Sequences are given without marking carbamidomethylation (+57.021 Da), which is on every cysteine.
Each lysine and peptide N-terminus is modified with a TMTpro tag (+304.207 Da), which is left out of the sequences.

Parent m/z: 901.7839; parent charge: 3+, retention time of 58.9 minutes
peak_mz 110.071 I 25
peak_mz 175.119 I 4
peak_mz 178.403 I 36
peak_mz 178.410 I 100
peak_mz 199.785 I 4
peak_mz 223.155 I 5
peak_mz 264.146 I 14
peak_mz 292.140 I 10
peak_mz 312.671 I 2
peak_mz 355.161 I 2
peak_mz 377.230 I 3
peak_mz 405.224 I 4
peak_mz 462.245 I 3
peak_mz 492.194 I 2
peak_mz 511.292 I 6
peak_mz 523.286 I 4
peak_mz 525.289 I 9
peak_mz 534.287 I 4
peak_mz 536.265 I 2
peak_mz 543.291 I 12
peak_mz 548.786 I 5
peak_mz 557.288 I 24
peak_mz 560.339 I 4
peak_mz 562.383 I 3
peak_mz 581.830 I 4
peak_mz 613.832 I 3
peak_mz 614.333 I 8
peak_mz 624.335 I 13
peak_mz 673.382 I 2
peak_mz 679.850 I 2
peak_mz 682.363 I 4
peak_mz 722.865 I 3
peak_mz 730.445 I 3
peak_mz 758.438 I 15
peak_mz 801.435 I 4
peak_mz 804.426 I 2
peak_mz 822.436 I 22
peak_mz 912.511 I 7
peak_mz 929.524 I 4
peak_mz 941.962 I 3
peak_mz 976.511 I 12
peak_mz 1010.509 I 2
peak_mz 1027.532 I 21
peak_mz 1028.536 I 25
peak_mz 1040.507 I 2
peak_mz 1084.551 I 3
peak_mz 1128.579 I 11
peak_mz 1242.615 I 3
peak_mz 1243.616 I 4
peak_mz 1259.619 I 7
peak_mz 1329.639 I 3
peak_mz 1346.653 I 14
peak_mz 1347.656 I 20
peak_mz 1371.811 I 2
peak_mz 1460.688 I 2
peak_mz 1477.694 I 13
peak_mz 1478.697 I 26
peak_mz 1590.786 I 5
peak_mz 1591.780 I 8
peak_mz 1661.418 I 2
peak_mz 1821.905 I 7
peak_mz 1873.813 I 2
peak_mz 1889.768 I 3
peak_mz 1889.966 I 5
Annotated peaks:
m/z 175.119: y1 +R
m/z 673.382: y5
m/z 801.435: y6 +Q
m/z 1027.532: y8 +PE
m/z 1128.579: y9 +T
m/z 1259.619: y10 +M
m/z 1346.653: y11 +S
m/z 1477.694: y12 +M
m/z 1590.786: y13 +I
m/z 1040.507: y18²⁺
m/z 523.286: b2 +M(+15.99)A
m/z 624.335: b3 +T
m/z 822.436: b5 +PT
m/z 976.511: b7 +PG
m/z 557.288: b8²⁺ +H
m/z 613.832: b9²⁺ +I
m/z 722.865: b11²⁺ +MS
m/z 1010.509: y8-NH3
m/z 1329.639: y11-NH3
m/z 560.339: b3-CH4SO
m/z 758.438: b5-CH4SO
m/z 804.426: b5-H2O
m/z 912.511: b7-CH4SO
m/z 292.140: PGH internal
m/z 355.161: PEQ internal
m/z 405.224: PGHI internal
m/z 536.265: PGHIM internal
m/z 110.071: Imm-H
m/z 1028.536: y8 13C
m/z 1347.656: y11 13C
m/z 1591.780: y13 13C
Peptide call: M(+15.99)ATPTPGHIMSMTPEQLQAWR, probability 99%
Theoretical neutral mass: 2702.3303 Da | Precursor error: -0.2 ppm | Intensity explained: 50% | Bond coverage: 13 of 20 | Protein: Splicing factor 3B subunit 1 (SF3B1, O75533) | Protein's organism: Homo sapiens | Observed mass: 2702.330 Da | Order not fixed by the main ion series: M1-A2, P4-T5, P6-G7, P14-E15, L17-W20

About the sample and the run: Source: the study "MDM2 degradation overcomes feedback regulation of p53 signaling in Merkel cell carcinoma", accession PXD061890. Organism(s): Homo sapiens. The protein sample was treated with trypsin for digestion. Fragment spectra were generated by HCD and measured on Orbitrap Fusion Lumos.